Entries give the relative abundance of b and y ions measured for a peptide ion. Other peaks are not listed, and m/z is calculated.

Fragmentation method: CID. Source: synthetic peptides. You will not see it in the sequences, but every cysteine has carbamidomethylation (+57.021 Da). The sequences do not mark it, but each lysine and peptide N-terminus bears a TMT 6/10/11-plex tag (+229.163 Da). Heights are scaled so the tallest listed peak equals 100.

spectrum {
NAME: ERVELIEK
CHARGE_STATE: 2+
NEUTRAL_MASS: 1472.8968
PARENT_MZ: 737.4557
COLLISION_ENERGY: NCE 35
M/Z	I(rel)	Ion
359.213	8	b1
376.276	100	y1
428.758	3	b5^2+
480.302	1	y6^2+
505.318	28	y2
515.314	21	b2
549.821	14	b7^2+
558.353	90	y7^2+
614.382	12	b3
618.402	27	y3
731.486	46	y4
743.425	41	b4
856.509	8	b5
860.529	13	y5
959.597	34	y6
969.593	22	b6
1098.636	75	b7
1115.699	8	y7
}

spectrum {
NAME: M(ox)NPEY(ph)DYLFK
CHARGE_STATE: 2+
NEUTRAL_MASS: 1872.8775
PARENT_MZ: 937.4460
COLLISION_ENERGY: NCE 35
M/Z	I(rel)	Ion
376.276	36	y1
377.206	25	b1
491.249	26	b2
523.344	35	y2
588.301	1	b3
636.428	15	y3
643.799	2	y7^2+
692.325	3	y8^2+
717.344	9	b4
799.492	100	y4
914.518	23	y5
960.374	5	b5
1075.401	57	b6
1157.548	16	y6
1238.464	9	b7
1286.591	6	y7
1351.548	18	b8
1383.644	69	y8
1497.686	23	y9
1498.616	29	b9
}

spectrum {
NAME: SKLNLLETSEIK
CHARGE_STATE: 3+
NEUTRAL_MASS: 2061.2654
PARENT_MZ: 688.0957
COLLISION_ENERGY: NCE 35
M/Z	I(rel)	Ion
317.202	1	b1
376.276	28	y1
394.276	3	b3^2+
451.297	33	b4^2+
489.360	40	y2
507.839	36	b5^2+
564.381	60	b6^2+
618.402	20	y3
628.903	100	b7^2+
674.460	4	b2
679.426	30	b8^2+
705.434	29	y4
722.942	16	b9^2+
787.464	2	b10^2+
787.544	39	b3
806.482	35	y5
844.006	19	b11^2+
901.587	2	b4
935.525	26	y6
1014.671	2	b5
1048.609	9	y7
1127.755	3	b6
1161.693	2	y8
1256.798	2	b7
}

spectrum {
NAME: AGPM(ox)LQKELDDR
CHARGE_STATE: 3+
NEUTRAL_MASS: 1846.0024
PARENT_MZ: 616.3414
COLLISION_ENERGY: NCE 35
M/Z	I(rel)	Ion
290.146	60	y2
665.384	13	b8^2+
779.439	100	b10^2+
836.953	33	b11^2+
}

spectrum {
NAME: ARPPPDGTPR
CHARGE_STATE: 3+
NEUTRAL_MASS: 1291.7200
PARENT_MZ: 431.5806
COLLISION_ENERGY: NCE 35
M/Z	I(rel)	Ion
175.119	31	y1
215.624	4	y4^2+
229.158	23	b2^2+
272.172	19	y2
273.138	12	y5^2+
301.207	15	b1
321.664	23	y6^2+
326.211	15	b4^2+
370.190	54	y7^2+
373.219	8	y3
374.737	23	b5^2+
418.717	77	y8^2+
457.308	31	b2
460.761	12	b7^2+
496.767	12	y9^2+
511.285	100	b8^2+
545.268	31	y5
559.811	27	b9^2+
642.321	58	y6
739.373	8	y7
836.426	15	y8
}

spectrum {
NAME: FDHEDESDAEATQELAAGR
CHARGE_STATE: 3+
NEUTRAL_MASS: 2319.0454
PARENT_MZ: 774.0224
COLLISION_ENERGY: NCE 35
M/Z	I(rel)	Ion
232.140	4	y2
303.178	13	y3
315.166	1	b3^2+
374.215	25	y4
377.239	1	b1
379.687	2	b4^2+
437.201	11	b5^2+
487.299	21	y5
492.266	5	b2
501.722	17	b6^2+
545.238	12	b7^2+
602.751	50	b8^2+
616.341	21	y6
629.324	11	b3
638.270	59	b9^2+
659.815	1	y13^2+
702.791	100	b10^2+
724.337	2	y14^2+
738.310	62	b11^2+
744.400	24	y7
758.367	7	b4
788.834	16	b12^2+
845.448	34	y8
846.371	16	y16^2+
852.863	20	b13^2+
873.394	6	b5
916.485	35	y9
917.384	61	b14^2+
972.414	1	y18^2+
973.926	55	b15^2+
1002.437	4	b6
1009.445	58	b16^2+
1045.527	68	y10
1073.474	8	b18^2+
1089.469	1	b7
1116.564	9	y11
1204.496	3	b8
1231.591	4	y12
1275.533	3	b9
1318.623	4	y13
1404.575	3	b10
1447.666	1	y14
1475.612	1	b11
}

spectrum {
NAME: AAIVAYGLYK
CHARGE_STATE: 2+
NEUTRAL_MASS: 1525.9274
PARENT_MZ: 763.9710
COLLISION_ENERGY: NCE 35
M/Z	I(rel)	Ion
301.207	25	b1
372.244	57	b2
376.276	27	y1
485.328	88	b3
539.339	43	y2
584.397	77	b4
652.423	17	y3
655.434	76	b5
709.445	81	y4
818.497	43	b6
872.508	75	y5
875.519	29	b7
943.545	100	y6
988.603	31	b8
1042.613	92	y7
1151.666	15	b9
1155.698	28	y8
1226.735	27	y9
}

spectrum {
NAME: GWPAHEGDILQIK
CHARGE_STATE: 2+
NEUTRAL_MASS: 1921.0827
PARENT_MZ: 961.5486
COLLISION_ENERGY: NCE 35
M/Z	I(rel)	Ion
287.192	13	b1
376.276	44	y1
473.271	64	b2
489.360	28	y2
540.259	15	b8^2+
570.324	7	b3
596.801	12	b9^2+
617.418	30	y3
641.361	38	b4
653.343	6	b10^2+
676.890	5	y10^2+
717.372	22	b11^2+
725.417	26	y11^2+
730.502	36	y4
773.914	4	b12^2+
778.420	33	b5
818.456	15	y12^2+
843.586	91	y5
907.462	46	b6
964.484	2	b7
1015.635	61	y7
1079.511	86	b8
1144.677	37	y8
1192.595	17	b9
1281.736	36	y9
1305.679	21	b10
1352.774	9	y10
1433.737	26	b11
1449.826	100	y11
1546.822	27	b12
1635.906	3	y12
}

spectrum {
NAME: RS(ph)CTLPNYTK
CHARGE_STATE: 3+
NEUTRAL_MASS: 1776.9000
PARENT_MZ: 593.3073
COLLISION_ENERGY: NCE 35
M/Z	I(rel)	Ion
277.138	4	b2^2+
357.154	4	b3^2+
376.276	21	y1
377.718	6	y4^2+
386.271	6	b1
407.678	9	b4^2+
426.245	41	y5^2+
464.220	39	b5^2+
477.323	34	y2
482.787	6	y6^2+
512.746	4	b6^2+
553.270	3	b2
569.768	22	b7^2+
613.326	4	y8^2+
640.387	26	y3
651.299	16	b8^2+
701.823	2	b9^2+
754.430	13	y4
814.348	2	b4
851.482	100	y5
927.432	22	b5
964.567	6	y6
}

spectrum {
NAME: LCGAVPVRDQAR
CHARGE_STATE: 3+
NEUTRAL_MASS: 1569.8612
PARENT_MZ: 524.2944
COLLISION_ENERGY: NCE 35
M/Z	I(rel)	Ion
175.119	8	y1
246.156	1	y2
343.254	5	b1
374.215	45	y3
421.236	7	y7^2+
470.770	3	y8^2+
489.242	15	y4
503.285	26	b2
506.288	3	y9^2+
534.799	4	y10^2+
541.821	7	b8^2+
560.306	12	b3
599.334	100	b9^2+
614.814	22	y11^2+
631.344	33	b4
645.343	1	y5
663.364	16	b10^2+
698.882	30	b11^2+
730.412	23	b5
841.464	2	y7
926.533	1	b7
940.532	2	y8
}

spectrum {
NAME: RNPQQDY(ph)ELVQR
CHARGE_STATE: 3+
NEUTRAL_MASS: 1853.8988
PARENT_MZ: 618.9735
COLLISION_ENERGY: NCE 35
M/Z	I(rel)	Ion
175.119	3	y1
193.639	3	b1^2+
250.661	13	b2^2+
299.187	3	b3^2+
303.178	14	y2
322.690	1	y5^2+
363.216	14	b4^2+
386.271	10	b1
402.246	11	y3
427.246	23	b5^2+
444.205	3	y6^2+
484.759	100	b6^2+
500.314	8	b2
501.718	6	y7^2+
515.330	21	y4
565.748	7	y8^2+
597.367	37	b3
629.777	3	y9^2+
644.373	7	y5
670.795	40	b8^2+
678.303	15	y10^2+
725.426	5	b4
727.337	60	b9^2+
735.325	2	y11^2+
776.872	43	b10^2+
840.901	40	b11^2+
853.484	2	b5
887.402	28	y6
968.511	2	b6
1002.429	16	y7
1355.599	6	y10
1469.642	1	y11
}